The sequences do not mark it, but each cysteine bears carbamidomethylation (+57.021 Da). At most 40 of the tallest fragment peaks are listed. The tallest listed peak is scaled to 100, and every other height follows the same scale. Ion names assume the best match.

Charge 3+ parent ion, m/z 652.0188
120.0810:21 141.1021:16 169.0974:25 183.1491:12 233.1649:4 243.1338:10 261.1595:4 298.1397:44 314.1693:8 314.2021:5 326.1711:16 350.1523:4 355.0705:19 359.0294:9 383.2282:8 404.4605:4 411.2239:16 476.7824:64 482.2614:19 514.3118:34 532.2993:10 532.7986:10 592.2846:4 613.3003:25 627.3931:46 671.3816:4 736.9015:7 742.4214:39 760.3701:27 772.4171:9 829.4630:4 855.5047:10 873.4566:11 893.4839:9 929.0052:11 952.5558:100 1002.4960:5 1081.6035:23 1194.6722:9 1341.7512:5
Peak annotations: y4+ at 514.3118; y5+ at 627.3931; y5++ at 314.2021; y6+ at 742.4214; y7+ at 855.5047; y8+ at 952.5558; y8++ at 476.7824; y9+ at 1081.6035; y11+ at 1341.7512; y11++ at 671.3816; y12++ at 736.9015; y13++ at 772.4171; y15++ at 893.4839; y16++ at 929.0052; b2+ at 169.0974; b3+ at 298.1397; b4+ at 411.2239; b5+ at 482.2614; b6+ at 613.3003; b7+ at 760.3701; b8+ at 873.4566; b9+ at 1002.4960; y9-H2O++ at 532.2993; a2+ at 141.1021; a4+ at 383.2282; internal-FL-CO at 233.1649; internal-EI at 243.1338; internal-FL at 261.1595; internal-AEI at 314.1693; internal-PLD at 326.1711; internal-AMF at 350.1523; imm(F) at 120.0810; y9-H2O++ M+1 at 532.7986
Possible peptides: {"PAEIAMFLEPLDLPNKR": "high"}
Mods: none; Formula: C89H144N22O25S; Calculated monoisotopic mass: 1953.0394 Da; Error: -2.5 ppm; Matched intensity: 91%; Bond coverage: 13 of 16; Protein match: Sentrin-specific protease 8 (SENP8, Q96LD8); Species: Homo sapiens

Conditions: The sample under study is from Homo sapiens. Fragmentation by HCD.